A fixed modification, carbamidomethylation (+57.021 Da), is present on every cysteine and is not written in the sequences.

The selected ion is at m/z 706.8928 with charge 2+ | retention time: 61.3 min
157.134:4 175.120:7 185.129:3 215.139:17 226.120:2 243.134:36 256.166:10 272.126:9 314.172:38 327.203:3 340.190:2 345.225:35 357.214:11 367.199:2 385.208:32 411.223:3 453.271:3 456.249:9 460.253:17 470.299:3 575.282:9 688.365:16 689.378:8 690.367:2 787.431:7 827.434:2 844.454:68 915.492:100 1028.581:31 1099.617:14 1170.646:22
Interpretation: LEAAIAGVLDDGIR [confident]
Mods: none
Calculated mass: 1411.7671 Da
Matched intensity: 94%
Bonds covered: 11 of 13
Precursor neutral mass: 1411.771 Da
Order taken from the database: L1-E2, G12-I13
Fragment matches:
175.120 → y1
345.225 → y3
460.253 → y4
575.282 → y5
688.365 → y6
787.431 → y7
844.454 → y8
915.492 → y9
1028.581 → y10
1099.617 → y11
1170.646 → y12
243.134 → b2
314.172 → b3
385.208 → b4
827.434 → y8-NH3
367.199 → b4-H2O
215.139 → a2
357.214 → a4
157.134 → internal AI-CO
185.129 → internal AI
256.166 → internal AAI
272.126 → internal EAA
327.203 → internal AAIA

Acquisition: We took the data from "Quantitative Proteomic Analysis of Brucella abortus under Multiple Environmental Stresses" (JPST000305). Sample from Brucella abortus. Conditions of this sample: strain: 104-M; material: cells. Protease used: trypsin. Mass spectrometer used: Q Exactive.